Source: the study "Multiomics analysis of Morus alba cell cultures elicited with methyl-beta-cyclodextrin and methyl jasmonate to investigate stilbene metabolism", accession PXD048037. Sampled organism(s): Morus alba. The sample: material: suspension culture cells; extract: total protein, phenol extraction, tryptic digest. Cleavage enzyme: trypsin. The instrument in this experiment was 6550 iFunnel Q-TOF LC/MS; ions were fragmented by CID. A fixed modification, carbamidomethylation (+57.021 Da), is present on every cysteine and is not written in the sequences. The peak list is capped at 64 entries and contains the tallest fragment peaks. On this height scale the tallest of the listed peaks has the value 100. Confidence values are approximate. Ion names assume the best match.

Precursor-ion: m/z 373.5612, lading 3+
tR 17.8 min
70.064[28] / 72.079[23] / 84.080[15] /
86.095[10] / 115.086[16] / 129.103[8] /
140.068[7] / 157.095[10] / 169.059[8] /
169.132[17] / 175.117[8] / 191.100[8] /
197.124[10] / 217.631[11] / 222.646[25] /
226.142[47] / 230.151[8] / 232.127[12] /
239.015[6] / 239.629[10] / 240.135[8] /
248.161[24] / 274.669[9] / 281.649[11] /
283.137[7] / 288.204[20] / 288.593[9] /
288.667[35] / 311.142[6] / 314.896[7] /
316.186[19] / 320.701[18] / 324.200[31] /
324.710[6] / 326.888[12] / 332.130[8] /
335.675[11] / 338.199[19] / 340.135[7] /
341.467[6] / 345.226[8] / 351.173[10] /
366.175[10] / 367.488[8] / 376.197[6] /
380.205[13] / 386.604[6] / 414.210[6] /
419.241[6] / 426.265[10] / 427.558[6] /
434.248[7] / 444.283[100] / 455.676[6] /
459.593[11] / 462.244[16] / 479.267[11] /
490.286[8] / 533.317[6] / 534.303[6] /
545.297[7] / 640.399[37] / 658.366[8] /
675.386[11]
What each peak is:
ion	m/z
y2	248.161
y4	444.283
y4^2	222.646
y6	640.399
y6^2	320.701
b3	380.205
b4	479.267
b4^2	240.135
b5^2	288.667
b6	675.386
b6^2	338.199
y1-H2O	129.103
y2-H2O	230.151
y4-H2O	426.265
b4-NH3	462.244
b6-NH3	658.366
internal-HNV	351.173
imm(P)	70.064
imm(V)	72.079
imm(K-NH3)	84.080
Best match: KHNVPVPVTK (confidence 95%)
PTMs: none; Molecular formula: C51H87N15O13; Calculated mass: 1117.6608 Da; Precursor mass error: +0.9 ppm; Explained intensity: 48%; Bond coverage: 5 of 9; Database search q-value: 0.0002; Order taken from the database: K1-N3, P7-V8, T9-K10